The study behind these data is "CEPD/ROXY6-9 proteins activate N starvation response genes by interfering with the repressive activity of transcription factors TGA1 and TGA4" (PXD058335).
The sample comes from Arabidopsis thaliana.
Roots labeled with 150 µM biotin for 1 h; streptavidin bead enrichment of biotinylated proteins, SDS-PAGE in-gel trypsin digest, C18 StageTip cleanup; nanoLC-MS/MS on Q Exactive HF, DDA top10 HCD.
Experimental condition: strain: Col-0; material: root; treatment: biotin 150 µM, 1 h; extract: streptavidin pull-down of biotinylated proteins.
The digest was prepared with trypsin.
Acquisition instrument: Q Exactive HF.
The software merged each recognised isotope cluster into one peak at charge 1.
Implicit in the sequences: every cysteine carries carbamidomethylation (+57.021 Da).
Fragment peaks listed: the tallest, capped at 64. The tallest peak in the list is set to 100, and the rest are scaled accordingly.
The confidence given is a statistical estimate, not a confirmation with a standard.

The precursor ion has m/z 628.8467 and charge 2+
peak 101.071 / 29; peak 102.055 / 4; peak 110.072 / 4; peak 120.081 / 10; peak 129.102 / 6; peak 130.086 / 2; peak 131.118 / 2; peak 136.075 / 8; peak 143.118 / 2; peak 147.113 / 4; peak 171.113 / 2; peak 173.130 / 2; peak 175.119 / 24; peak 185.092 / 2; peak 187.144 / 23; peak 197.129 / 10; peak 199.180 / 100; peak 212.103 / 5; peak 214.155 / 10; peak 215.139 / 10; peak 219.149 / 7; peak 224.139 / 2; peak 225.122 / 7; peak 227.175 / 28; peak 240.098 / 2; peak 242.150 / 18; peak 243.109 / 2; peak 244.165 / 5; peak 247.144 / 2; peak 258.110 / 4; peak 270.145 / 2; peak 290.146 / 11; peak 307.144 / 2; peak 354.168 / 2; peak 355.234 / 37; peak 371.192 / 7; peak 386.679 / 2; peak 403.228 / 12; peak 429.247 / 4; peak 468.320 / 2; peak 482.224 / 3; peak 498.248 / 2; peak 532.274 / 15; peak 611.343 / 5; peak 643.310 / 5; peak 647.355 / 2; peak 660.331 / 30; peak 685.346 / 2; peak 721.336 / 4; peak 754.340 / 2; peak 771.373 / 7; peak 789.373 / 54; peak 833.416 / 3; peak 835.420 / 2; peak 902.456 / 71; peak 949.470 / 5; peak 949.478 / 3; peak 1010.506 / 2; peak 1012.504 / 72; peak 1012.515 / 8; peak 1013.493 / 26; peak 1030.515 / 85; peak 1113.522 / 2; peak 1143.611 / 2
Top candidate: LIQLEQELDR (prob. 99%)
PTMs: none
Elemental formula: C54H93N15O19
Monoisotopic mass: 1255.6772 Da
Precursor error: +1.3 ppm
Matched intensity: 78%
Observed mass: 1255.679 Da
Residues whose order the peaks leave open: none
Peak assignments:
  175.119 y1
  290.146 y2
  403.228 y3
  532.274 y4
  660.331 y5
  789.373 y6
  902.456 y7
  1030.515 y8
  227.175 b2
  355.234 b3
  468.320 b4
  643.310 y5-NH3
  386.679 y6-NH3++
  1012.504 y8-H2O
  1013.493 y8-NH3
  199.180 a2
  214.155 int IQ-CO
  240.098 int EQ-H2O
  242.150 int IQ
  258.110 int EQ
  371.192 int QLE
  101.071 immonium Q
  102.055 immonium E